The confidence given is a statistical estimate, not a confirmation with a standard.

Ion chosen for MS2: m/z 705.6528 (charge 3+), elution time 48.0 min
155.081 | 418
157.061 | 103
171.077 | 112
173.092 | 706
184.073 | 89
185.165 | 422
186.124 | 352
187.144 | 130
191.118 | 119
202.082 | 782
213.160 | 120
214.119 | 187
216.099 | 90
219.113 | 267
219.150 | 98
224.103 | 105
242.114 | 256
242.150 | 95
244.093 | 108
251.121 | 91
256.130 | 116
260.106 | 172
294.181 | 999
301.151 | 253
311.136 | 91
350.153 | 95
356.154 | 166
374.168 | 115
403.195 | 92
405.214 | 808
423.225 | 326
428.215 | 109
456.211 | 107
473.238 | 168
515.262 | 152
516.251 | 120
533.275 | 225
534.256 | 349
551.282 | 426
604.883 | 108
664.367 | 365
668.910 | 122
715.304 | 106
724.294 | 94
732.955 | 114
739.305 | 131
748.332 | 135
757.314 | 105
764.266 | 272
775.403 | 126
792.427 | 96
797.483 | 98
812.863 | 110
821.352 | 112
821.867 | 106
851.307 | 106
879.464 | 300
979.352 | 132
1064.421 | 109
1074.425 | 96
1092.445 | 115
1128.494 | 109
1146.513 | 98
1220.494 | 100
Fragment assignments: b2-H2O at 155.081; b2 at 173.092; int(SN-H2O) at 184.073; int(NV-CO) at 186.124; int(FA-CO) at 191.118; int(SN) at 202.082; int(NV) at 214.119; int(QS) at 216.099; int(FA) at 219.113; b3-H2O at 242.114; int(QI) at 242.150; y2 at 294.181; int(SNV) at 301.151; int(FAM) at 350.153; b4-H2O at 356.154; b4 at 374.168; y3-H2O at 405.214; y3 at 423.225; b5-NH3 at 456.211; b5 at 473.238; y4-H2O at 533.275; y4-NH3 at 534.256; y4 at 551.282; y5 at 664.367; y12 2+ at 748.332; y6-NH3 at 775.403; y6 at 792.427; y13-H2O 2+ at 812.863; y13 2+ at 821.867; y7 at 879.464; y9-H2O at 1128.494; y9 at 1146.513
What it could be:
  ATSNVFAMFDQSQIQEFK with an aluminium ion in place of three protons (+23.958 Da) (unlocalised)	90%

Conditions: The material is from Homo sapiens. Sample details: strain: HEK293T; material: cells; genotype: overexpression of GFP-USF2; treatment: GFP-Trap pull-down (bait GFP-USF2); extract: GFP-Trap eluate. The peptides come from proteins digested with trypsin. Fragment spectra were generated by HCD and measured on Orbitrap Exploris 240.